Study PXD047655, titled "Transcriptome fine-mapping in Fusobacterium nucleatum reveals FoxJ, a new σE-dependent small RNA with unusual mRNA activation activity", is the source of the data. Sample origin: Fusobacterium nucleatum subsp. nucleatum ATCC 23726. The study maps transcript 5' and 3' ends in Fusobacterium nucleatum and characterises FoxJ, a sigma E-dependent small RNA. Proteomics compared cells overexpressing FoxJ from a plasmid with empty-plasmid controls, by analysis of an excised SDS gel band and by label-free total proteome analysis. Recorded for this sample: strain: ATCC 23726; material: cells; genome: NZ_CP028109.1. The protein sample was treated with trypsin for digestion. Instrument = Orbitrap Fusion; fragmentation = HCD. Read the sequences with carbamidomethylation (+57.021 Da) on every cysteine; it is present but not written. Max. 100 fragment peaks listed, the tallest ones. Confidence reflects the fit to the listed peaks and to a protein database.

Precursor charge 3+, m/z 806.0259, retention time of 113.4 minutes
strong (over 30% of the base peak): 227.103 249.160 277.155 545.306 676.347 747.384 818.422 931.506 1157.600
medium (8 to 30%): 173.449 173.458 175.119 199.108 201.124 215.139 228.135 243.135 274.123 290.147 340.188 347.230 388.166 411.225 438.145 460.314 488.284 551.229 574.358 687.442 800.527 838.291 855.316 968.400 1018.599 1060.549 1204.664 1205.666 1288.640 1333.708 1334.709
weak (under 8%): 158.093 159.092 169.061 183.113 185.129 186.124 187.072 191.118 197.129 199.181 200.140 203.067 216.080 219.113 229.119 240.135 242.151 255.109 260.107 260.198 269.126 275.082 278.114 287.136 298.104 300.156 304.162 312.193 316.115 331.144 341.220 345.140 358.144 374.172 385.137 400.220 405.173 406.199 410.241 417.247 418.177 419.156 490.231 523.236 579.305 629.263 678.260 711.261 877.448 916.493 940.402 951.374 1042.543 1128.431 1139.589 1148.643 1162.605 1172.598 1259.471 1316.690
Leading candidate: LCNYCSGLCMPEIAAMGALER (very strong)
Formula: C99H162N28O32S5; Mass error: +1.9 ppm; Explained intensity: 58%; Bond coverage: 18 of 20; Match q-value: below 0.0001; Source protein: Lysine 5,6-aminomutase alpha subunit (FN1863, Q8RHX7); Protein positions: 233-253; Neutral mass: 2415.056 Da; Order not shown by the fragments: L1-C2, S6-G7
Labelled peaks: 175.119 -> y1 | 304.162 -> y2 | 417.247 -> y3 | 488.284 -> y4 | 545.306 -> y5 | 676.347 -> y6 | 747.384 -> y7 | 818.422 -> y8 | 931.506 -> y9 | 1060.549 -> y10 | 1157.600 -> y11 | 579.305 -> y11^2+ | 1288.640 -> y12 | 274.123 -> b2 | 388.166 -> b3 | 551.229 -> b4 | 711.261 -> b5 | 855.316 -> b7 | 968.400 -> b8 | 1128.431 -> b9 | 1259.471 -> b10 | 158.093 -> y1-NH3 | 287.136 -> y2-NH3 | 400.220 -> y3-NH3 | 1042.543 -> y10-H2O | 1139.589 -> y11-H2O | 838.291 -> b7-NH3 | 951.374 -> b8-NH3 | 523.236 -> a4 | 940.402 -> a8 | 185.129 -> internal IA | 199.108 -> internal PE-CO | 215.139 -> internal EI-CO | 227.103 -> internal PE | 242.151 -> internal GAL | 243.135 -> internal EI | 260.107 -> internal AMG | 275.082 -> internal CN | 278.114 -> internal NY | 331.144 -> internal GLC | 340.188 -> internal PEI | 358.144 -> internal MPE | 411.225 -> internal PEIA | 418.177 -> internal CSGL | 438.145 -> internal CNY
Likely co-fragmented peptide: YLEGESMLLNLSLK, 2+, precursor 805.43. Ions: 260.198 -> y2 | 277.155 -> b2 | 347.230 -> y3 | 406.199 -> b3 | 460.314 -> y4 | 574.358 -> y5 | 687.442 -> y6 | 800.527 -> y7 | 1018.599 -> y9 | 1204.664 -> y11 | 1333.708 -> y12